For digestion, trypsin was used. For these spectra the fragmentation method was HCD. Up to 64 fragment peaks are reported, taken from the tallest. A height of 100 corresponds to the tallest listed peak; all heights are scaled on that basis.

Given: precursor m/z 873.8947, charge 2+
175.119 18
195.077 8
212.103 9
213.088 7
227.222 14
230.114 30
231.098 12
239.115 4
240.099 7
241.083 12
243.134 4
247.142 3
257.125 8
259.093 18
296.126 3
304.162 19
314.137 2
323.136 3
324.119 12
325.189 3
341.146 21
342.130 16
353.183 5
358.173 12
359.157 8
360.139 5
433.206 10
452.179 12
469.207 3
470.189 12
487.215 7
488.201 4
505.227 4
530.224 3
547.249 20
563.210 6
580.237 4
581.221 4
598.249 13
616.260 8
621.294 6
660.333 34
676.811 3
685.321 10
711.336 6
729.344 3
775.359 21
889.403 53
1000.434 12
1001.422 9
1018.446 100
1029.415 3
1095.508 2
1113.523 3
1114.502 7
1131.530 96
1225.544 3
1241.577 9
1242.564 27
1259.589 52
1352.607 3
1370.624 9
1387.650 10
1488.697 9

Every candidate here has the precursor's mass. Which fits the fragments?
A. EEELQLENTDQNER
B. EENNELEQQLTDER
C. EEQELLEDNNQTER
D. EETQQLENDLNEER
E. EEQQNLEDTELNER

Candidate D. The b and y ions that match come to 4 for A, 4 for B, 4 for C, 17 for D and 5 for E.

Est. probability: 99%
Ion assignments: 175.119 = y1+; 212.103 = TQ-H2O internal; 230.114 = TQ internal; 231.098 = a2+; 241.083 = b2-H2O+; 243.134 = LE internal; 257.125 = QQ internal; 259.093 = b2+; 304.162 = y2+; 341.146 = ETQ-H2O internal; 342.130 = b3-H2O+; 358.173 = TQQ internal; 359.157 = ETQ internal; 360.139 = b3+; 433.206 = y3+; 470.189 = b4-H2O+; 487.215 = ETQQ internal; 488.201 = b4+; 530.224 = y4-NH3+; 547.249 = y4+; 598.249 = b5-H2O+; 616.260 = b5+; 621.294 = y10-H2O++; 660.333 = y5+; 685.321 = y11-H2O++; 711.336 = b6-H2O+; 729.344 = b6+; 775.359 = y6+; 889.403 = y7+; 1000.434 = y8-H2O+; 1001.422 = y8-NH3+; 1018.446 = y8+; 1113.523 = y9-H2O+; 1114.502 = y9-NH3+; 1131.530 = y9+; 1241.577 = y10-H2O+; 1242.564 = y10-NH3+; 1259.589 = y10+; 1370.624 = y11-NH3+; 1387.650 = y11+; 1488.697 = y12+